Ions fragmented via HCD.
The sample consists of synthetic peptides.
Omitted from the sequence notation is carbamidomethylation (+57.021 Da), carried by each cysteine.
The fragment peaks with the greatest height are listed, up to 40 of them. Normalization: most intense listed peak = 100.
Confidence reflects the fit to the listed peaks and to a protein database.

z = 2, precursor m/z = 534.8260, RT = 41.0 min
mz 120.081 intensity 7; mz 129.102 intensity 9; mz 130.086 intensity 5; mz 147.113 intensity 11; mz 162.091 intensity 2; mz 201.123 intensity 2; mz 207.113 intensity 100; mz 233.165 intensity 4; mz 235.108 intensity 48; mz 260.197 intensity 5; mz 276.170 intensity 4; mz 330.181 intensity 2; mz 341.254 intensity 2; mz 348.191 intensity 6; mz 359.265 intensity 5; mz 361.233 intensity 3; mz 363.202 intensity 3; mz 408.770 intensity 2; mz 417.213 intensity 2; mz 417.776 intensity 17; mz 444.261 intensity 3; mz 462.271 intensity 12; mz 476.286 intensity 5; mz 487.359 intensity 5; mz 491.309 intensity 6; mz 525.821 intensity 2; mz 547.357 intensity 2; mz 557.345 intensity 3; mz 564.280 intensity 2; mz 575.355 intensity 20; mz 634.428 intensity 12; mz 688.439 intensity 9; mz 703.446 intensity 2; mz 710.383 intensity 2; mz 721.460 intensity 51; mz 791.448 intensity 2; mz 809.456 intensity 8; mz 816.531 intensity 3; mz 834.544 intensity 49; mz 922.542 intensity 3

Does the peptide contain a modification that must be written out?
No, there is none to report.

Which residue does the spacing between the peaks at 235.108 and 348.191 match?
Gap of 113.083 observed, consistent with residue mass 113.084 for leucine or isoleucine (L/I).

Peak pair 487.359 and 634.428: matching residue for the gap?
That is a gap of 147.069, so it matches phenylalanine (F) (residue mass 147.068).

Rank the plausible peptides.
SFLSFKVIK
Assignment confidence: 0.99

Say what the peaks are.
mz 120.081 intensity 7 Imm-F; mz 129.102 intensity 9 y1-H2O+; mz 130.086 intensity 5 y1-NH3+; mz 147.113 intensity 11 y1+; mz 162.091 intensity 2 none; mz 201.123 intensity 2 int. LS; mz 207.113 intensity 100 a2+; mz 233.165 intensity 4 none; mz 235.108 intensity 48 b2+; mz 260.197 intensity 5 y2+; mz 276.170 intensity 4 int. FK; mz 330.181 intensity 2 b3-H2O+; mz 341.254 intensity 2 y3-H2O+; mz 348.191 intensity 6 b3+; mz 359.265 intensity 5 y3+; mz 361.233 intensity 3 y6++; mz 363.202 intensity 3 int. SFK; mz 408.770 intensity 2 y7-H2O++; mz 417.213 intensity 2 b4-H2O+; mz 417.776 intensity 17 y7++; mz 444.261 intensity 3 none; mz 462.271 intensity 12 int. SFKV; mz 476.286 intensity 5 int. LSFK; mz 487.359 intensity 5 y4+; mz 491.309 intensity 6 y8++; mz 525.821 intensity 2 precursor-H2O++; mz 547.357 intensity 2 none; mz 557.345 intensity 3 none; mz 564.280 intensity 2 b5-H2O+; mz 575.355 intensity 20 none; mz 634.428 intensity 12 y5+; mz 688.439 intensity 9 none; mz 703.446 intensity 2 y6-H2O+; mz 710.383 intensity 2 b6+; mz 721.460 intensity 51 y6+; mz 791.448 intensity 2 b7-H2O+; mz 809.456 intensity 8 b7+; mz 816.531 intensity 3 y7-H2O+; mz 834.544 intensity 49 y7+; mz 922.542 intensity 3 b8+